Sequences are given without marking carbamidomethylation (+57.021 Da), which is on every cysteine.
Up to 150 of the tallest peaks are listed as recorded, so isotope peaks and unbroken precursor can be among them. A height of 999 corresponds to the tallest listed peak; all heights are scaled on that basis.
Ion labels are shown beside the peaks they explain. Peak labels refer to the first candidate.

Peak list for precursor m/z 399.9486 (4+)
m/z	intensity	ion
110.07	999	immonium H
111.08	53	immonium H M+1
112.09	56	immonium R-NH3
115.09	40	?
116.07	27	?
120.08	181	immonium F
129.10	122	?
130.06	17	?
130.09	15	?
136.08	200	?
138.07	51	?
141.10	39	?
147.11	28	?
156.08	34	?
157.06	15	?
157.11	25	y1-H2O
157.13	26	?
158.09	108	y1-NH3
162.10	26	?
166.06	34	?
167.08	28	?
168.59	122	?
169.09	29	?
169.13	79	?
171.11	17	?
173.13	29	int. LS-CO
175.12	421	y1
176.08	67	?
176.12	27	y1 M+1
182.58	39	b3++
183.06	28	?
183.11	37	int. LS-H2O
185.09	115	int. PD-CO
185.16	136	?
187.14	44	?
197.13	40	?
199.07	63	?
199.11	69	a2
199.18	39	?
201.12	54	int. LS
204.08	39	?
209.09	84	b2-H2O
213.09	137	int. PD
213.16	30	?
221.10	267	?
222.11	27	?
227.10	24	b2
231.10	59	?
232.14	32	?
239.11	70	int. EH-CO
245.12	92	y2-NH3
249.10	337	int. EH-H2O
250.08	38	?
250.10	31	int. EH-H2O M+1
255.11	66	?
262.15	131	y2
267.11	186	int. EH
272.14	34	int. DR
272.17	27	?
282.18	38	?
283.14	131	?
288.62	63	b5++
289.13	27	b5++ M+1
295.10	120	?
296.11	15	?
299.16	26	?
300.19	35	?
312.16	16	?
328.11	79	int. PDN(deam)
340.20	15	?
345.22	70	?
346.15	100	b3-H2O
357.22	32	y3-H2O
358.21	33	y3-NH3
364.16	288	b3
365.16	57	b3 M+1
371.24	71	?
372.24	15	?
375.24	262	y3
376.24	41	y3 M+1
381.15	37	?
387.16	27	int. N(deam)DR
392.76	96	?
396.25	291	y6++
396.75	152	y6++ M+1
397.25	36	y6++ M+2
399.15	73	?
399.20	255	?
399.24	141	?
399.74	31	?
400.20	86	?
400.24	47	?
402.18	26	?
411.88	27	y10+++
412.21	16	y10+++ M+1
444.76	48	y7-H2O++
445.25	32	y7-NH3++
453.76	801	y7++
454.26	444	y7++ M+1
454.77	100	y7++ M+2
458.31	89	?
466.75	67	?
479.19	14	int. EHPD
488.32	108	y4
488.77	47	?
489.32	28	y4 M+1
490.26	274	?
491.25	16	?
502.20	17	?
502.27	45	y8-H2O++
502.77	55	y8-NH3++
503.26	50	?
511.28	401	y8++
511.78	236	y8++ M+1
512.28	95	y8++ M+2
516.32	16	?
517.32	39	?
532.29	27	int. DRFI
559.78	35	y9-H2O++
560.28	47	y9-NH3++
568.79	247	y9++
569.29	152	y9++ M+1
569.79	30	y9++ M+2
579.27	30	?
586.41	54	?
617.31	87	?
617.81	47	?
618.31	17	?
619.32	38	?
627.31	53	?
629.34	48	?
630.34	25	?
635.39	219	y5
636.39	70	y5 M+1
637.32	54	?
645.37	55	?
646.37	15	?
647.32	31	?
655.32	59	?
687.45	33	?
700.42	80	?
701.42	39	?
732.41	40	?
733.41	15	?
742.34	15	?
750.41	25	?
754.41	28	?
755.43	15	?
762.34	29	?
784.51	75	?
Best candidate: PEHPDN(deam)DRFILSR (prob. 99%)
Matched intensity: 62%
Protein's organism: Homo sapiens
Measured neutral mass: 1595.765 Da

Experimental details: In terms of species, the sample is from Homo sapiens. The experiment used HCD for fragmentation.